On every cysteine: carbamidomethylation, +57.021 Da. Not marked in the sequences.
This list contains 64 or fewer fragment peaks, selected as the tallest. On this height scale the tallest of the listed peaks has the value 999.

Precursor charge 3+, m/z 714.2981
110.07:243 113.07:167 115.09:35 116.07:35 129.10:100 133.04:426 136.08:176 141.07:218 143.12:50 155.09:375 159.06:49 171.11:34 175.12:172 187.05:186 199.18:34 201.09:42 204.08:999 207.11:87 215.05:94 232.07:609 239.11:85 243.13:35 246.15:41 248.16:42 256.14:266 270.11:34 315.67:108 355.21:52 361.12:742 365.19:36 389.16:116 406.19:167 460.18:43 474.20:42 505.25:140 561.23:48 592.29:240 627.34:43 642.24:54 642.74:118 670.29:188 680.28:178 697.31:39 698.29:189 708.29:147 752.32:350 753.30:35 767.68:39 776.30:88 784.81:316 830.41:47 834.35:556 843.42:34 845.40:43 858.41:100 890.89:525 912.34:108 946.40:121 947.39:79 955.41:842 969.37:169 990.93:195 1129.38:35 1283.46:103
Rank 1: CAELVREPGCGCCSVCAR
Conf.: high
Could also be: none close
Molecular formula: C81H137N29O29S5
Precursor mass error: -0.7 ppm
Explained intensity: 68%
Protein: Insulin-like growth factor-binding protein 2 (IGFBP2, P18065)
Residues: 75-92
Measured neutral mass: 2139.872 Da
Residues the ladder does not order: P8-G9
Ion assignments: 204.08 (a2), 955.41 (y16 2+), 361.12 (b3), 232.07 (b2), 834.35 (y14 2+), 890.89 (y15 2+), 133.04 (a1), 752.32 (y6), 784.81 (y13 2+), 592.29 (y5), 990.93 (y17 2+), 175.12 (y1), 969.37 (y8), 406.19 (y3), 708.29 (prec-H2O 3+), 505.25 (y4), 946.40 (y16-H2O 2+), 389.16 (y3-NH3), 912.34 (y7), 1283.46 (y11), 858.41 (b7), 776.30 (y13-NH3 2+), 642.24 (y11 2+), 830.41 (a7), 201.09 (int. AE), 474.20 (b4), 246.15 (y2), 365.19 (b6 2+), 1129.38 (y9), 243.13 (int. EL)

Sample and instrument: Source organism: Homo sapiens. Recorded for this sample: material: urine; clinical group: healthy; extract: protein fraction (ultrafiltration retentate, digested); fraction: fraction 6; method: LC-MS/MS, Q Exactive. The method of fragmentation was HCD.